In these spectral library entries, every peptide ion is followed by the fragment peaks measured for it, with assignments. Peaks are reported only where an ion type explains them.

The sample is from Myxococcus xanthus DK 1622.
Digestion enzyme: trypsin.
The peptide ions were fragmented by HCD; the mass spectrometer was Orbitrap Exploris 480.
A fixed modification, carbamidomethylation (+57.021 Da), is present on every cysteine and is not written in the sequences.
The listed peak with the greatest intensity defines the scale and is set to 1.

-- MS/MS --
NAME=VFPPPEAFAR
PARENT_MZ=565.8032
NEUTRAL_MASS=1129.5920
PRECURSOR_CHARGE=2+
# mz,Intensity,Annotation
884.463,0.333,y(8)
787.410,0.236,y(7)
690.357,0.266,y(6)
593.305,0.024,y(5)
464.261,0.035,y(4)
442.735,1.000,y(8)²⁺
394.209,0.627,y(7)²⁺
345.683,0.142,y(6)²⁺
324.157,0.013,PPE internal
297.156,0.044,y(5)²⁺
Match probability: 99%

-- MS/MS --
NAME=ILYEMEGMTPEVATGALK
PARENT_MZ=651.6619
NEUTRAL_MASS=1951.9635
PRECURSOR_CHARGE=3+
# mz,Intensity,Annotation
1174.612,0.048,y(12)
1156.610,0.051,y(12)-H2O
1050.461,0.049,b(9)-H2O
967.421,0.077,b(8)
885.504,1.000,y(9)
867.491,0.051,y(9)-H2O
854.905,0.043,y(16)-H2O²⁺
836.387,0.185,b(7)
788.452,0.256,y(8)
659.408,0.373,y(7)
560.340,0.305,y(6)
519.281,0.049,b(4)
493.785,0.149,y(10)²⁺
489.304,0.164,y(5)
443.256,0.925,y(9)²⁺
434.251,0.058,y(9)-H2O²⁺
424.155,0.061,YEM internal
406.199,0.054,LYE internal
388.257,0.074,y(4)
326.172,0.112,PEV internal
318.112,0.069,MEG internal
293.113,0.149,YE internal
265.119,0.060,YE-CO internal
261.091,0.066,EM internal
Match probability: 99%

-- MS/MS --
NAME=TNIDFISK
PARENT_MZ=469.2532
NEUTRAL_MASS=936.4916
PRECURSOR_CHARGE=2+
# mz,Intensity,Annotation
836.450,0.322,y(7)
819.427,0.268,y(7)-NH3
722.409,1.000,y(6)
704.400,0.130,y(6)-H2O
609.326,0.816,y(5)
574.257,0.052,b(5)-NH3
494.298,0.543,y(4)
463.221,0.055,DFIS internal
460.740,0.084,p-NH3²⁺
427.182,0.145,b(4)-NH3
376.188,0.294,IDF internal
347.229,0.257,y(3)
343.162,0.043,NID internal
312.158,0.048,b(3)-NH3
263.103,0.125,DF internal
261.159,0.067,FI internal
Match probability: 99%

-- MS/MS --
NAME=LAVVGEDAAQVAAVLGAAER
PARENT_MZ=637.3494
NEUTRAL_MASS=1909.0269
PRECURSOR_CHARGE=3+
# mz,Intensity,Annotation
1195.628,0.085,b(13)
1124.598,0.054,b(12)
1084.609,0.056,y(11)
1053.554,0.086,b(11)
956.554,0.115,y(10)
954.491,0.255,b(10)
857.485,0.370,y(9)
826.429,0.084,b(9)
786.446,0.323,y(8)
755.393,0.090,b(8)
715.411,0.236,y(7)
616.342,0.533,y(6)
503.257,1.000,y(5)
446.236,0.093,y(4)
383.265,0.071,b(4)
375.194,0.057,y(3)
355.273,0.040,a(4)
284.197,0.239,b(3)
Match probability: 99%